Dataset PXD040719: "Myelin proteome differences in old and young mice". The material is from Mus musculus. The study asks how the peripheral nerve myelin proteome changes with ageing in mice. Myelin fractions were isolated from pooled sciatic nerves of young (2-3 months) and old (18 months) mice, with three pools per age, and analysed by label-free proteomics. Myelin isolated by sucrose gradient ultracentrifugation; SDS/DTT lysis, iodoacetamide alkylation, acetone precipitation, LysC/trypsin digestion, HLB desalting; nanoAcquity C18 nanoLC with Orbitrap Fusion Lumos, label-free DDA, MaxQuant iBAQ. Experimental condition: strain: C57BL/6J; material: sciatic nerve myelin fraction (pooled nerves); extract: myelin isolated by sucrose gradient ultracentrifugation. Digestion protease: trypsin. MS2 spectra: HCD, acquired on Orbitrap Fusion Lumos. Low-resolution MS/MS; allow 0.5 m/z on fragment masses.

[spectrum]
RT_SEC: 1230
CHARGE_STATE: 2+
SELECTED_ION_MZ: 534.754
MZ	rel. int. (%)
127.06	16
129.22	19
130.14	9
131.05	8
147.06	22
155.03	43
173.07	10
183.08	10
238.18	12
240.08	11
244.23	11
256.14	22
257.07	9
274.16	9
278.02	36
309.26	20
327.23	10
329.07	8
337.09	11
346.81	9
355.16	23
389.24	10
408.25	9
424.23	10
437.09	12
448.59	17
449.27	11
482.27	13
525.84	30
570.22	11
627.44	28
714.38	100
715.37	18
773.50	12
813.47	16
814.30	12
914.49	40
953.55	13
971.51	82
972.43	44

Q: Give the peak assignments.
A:
147.06 y1 +K
278.02 y2 +M
570.22 y4 +YE
627.44 y5 +G
714.38 y6 +S
813.47 y7 +V
914.49 y8 +T
971.51 y9 +G
155.03 b2 +PG
256.14 b3 +T
355.16 b4 +V
129.22 y1-H2O
389.24 y3-H2O
953.55 y9-H2O
238.18 b3-H2O
337.09 b4-H2O
424.23 b5-H2O
773.50 b8-H2O
127.06 a2
327.23 a4
525.84 prec-H2O²⁺
715.37 y6 isotope
972.43 y9 isotope

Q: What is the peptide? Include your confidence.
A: PGTVSGYEMK (confident)

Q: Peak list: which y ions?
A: y1, y2, y4, y5, y6, y7, y8 and y9.